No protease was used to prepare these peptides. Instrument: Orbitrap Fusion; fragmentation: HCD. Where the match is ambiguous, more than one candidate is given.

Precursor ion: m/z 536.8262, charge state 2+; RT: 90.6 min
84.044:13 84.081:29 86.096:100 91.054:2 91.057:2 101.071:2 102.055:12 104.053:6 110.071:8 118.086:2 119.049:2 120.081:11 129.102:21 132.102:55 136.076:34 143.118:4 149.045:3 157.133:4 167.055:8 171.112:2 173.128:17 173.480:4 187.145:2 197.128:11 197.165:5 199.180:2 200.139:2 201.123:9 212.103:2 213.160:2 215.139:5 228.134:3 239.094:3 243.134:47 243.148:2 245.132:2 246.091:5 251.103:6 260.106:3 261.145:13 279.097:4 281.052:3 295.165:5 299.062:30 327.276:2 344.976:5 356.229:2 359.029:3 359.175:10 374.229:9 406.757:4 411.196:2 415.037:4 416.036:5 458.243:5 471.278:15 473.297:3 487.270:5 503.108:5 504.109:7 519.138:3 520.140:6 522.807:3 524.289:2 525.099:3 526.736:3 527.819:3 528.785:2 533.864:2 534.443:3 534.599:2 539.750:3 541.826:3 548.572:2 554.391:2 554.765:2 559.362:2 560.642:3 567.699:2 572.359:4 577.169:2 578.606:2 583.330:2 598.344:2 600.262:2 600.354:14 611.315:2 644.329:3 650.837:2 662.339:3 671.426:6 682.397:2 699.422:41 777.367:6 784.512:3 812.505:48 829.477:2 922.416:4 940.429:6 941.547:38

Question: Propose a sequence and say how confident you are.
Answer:
  KINMLVIEL, 0.99

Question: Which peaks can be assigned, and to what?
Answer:
86.096 → imm(L/I)
132.102 → y1
812.505 → b7
243.134 → y2-H2O
699.422 → b6
941.547 → b8
84.081 → imm(K-NH3)
471.278 → b8²⁺
600.354 → b5
84.044 → imm(E-H2O)
261.145 → y2
102.055 → imm(E)
359.175 → internal-INM
374.229 → y3
104.053 → imm(M)
671.426 → a6
487.270 → b4
458.243 → internal-NMLV
246.091 → internal-NM
406.757 → b7²⁺
572.359 → a5
784.512 → a7
527.819 → parent-H2O²⁺
228.134 → internal-IN
473.297 → y4
682.397 → b6-NH3
200.139 → internal-IN-CO
245.132 → internal-ML
583.330 → b5-NH3
356.229 → b3
213.160 → internal-LV

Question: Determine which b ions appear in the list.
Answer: b3, b4, b5, b6, b7 and b8.

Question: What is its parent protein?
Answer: Cytoplasmic dynein 1 heavy chain 1 (DYNC1H1, Q14204), residues 1395 to 1403.

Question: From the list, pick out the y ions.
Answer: y1, y2, y3 and y4.